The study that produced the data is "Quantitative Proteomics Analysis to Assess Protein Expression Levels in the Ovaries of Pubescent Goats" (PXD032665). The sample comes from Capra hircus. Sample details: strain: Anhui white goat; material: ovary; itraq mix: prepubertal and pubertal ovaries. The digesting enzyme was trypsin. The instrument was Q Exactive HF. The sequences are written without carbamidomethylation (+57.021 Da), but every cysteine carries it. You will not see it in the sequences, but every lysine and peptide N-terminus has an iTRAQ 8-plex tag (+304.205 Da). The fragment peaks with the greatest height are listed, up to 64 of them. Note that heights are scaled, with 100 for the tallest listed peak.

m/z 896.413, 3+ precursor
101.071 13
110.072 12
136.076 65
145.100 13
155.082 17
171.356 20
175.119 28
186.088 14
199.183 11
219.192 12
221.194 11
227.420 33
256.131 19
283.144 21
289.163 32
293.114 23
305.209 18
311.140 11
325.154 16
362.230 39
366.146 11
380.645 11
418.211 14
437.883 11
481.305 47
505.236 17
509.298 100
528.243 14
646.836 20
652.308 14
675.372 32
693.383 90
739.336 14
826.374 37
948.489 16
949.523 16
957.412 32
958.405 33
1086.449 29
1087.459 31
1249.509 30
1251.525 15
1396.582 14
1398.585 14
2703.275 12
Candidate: GFPSPGTSGQAFYEMSSFSENR
Est. probability: 0.99
Modifications: only the fixed ones | Molecular formula: C111[13C]7H171N30[15N]O39S | Bond coverage: 14 of 21 | Observed mass: 2686.217 Da
Peak identities: 101.071 is immonium Q, 136.076 is immonium Y, 155.082 is int PG, 175.119 is y1+, 186.088 is int GQ, 283.144 is int FY-CO, 289.163 is y2+, 293.114 is int YE, 311.140 is int FY, 362.230 is b1+, 418.211 is y3+, 481.305 is a2+, 505.236 is y4+, 509.298 is b2+, 528.243 is int PGTSGQ, 652.308 is y5+, 675.372 is b4-H2O+, 693.383 is b4+, 739.336 is y6+, 826.374 is y7+, 957.412 is y8+, 1086.449 is y9+, 1087.459 is y9+ M+1, 1249.509 is y10+, 1396.582 is y11+